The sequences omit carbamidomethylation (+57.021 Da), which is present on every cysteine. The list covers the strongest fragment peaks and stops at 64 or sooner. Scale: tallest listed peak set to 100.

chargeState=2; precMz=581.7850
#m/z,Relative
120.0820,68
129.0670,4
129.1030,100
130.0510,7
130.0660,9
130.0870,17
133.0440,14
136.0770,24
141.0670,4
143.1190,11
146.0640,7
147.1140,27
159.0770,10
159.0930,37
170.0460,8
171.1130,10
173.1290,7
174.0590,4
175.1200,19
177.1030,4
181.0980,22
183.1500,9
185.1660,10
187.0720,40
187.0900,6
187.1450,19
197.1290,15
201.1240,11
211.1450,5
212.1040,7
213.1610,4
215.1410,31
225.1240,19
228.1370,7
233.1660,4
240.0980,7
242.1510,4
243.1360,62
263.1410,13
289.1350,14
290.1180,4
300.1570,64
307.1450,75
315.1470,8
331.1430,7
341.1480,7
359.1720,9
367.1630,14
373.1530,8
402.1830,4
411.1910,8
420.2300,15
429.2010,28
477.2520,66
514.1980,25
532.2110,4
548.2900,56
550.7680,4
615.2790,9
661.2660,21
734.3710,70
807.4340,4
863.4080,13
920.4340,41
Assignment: (+27.99)-TLGEWAGLCK (75%) / T(+27.99)LGEWAGLCK (15%)
The fragments leave the site open.
Neutral mass: 1161.555 Da
Ions assigned, taking the likeliest candidate: internal AG 129.0670, y1-H2O 129.1030, b1 130.0510, y1-NH3 130.0870, imm. C(cam) 133.0440, internal LG-CO 143.1190, y1 147.1140, internal GE-CO 159.0770, imm. W 159.0930, internal LG 171.1130, internal GE 187.0720, a2 215.1410, b2-H2O 225.1240, internal AGL 242.1510, b2 243.1360, y2-H2O 289.1350, y2-NH3 290.1180, b3 300.1570, y2 307.1450, internal WAG 315.1470, internal GLC 331.1430, y6-NH3^2 359.1720, internal GEW 373.1530, internal AGLC 402.1830, b4-H2O 411.1910, y3 420.2300, b4 429.2010, y4 477.2520, y5 548.2900, b5 615.2790, y6 734.3710, y7 863.4080, y8 920.4340

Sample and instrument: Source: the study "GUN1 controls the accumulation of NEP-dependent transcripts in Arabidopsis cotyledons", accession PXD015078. The biological source of the sample is Arabidopsis thaliana. Recorded for this sample: strain: Col-0; genotype: wild type; material: seedlings (cotyledons); treatment: lincomycin; time: 6 days after sowing; extract: soluble protein fraction. Digestion: trypsin. Instrument = Q Exactive.